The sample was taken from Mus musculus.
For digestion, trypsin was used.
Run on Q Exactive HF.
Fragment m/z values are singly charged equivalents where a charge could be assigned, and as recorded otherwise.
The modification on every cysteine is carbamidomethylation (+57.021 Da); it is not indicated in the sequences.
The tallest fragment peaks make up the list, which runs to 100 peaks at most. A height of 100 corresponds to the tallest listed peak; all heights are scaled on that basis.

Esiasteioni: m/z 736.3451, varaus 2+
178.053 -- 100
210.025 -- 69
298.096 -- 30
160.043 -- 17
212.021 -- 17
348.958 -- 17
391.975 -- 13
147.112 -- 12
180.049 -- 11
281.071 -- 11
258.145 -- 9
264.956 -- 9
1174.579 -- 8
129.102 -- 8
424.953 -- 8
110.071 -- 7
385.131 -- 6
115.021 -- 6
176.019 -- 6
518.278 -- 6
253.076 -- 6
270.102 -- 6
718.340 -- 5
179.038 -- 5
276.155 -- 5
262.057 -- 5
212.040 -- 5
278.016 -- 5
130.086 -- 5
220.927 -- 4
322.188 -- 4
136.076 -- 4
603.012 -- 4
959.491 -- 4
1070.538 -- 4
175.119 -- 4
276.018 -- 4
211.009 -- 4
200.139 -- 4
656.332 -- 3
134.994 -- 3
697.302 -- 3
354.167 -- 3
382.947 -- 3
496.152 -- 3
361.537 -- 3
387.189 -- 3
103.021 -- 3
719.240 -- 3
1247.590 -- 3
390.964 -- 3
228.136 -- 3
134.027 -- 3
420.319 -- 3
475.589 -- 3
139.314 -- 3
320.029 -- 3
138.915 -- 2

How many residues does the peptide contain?
12 residues long.

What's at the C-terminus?
K (lysine).

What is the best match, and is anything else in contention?
CHSQALQELEEK
How sure: high

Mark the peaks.
ion	m/z
H immonium	110.071
y1-H2O	129.102
y1-NH3	130.086
y1	147.112
y2-H2O	258.145
a2	270.102
y2	276.155
b2	298.096
b3	385.131
y3-H2O	387.189
b4-NH3	496.152
y4	518.278
y11 2+	656.332
b6	697.302
y8	959.491
y9-NH3	1070.538
y10	1174.579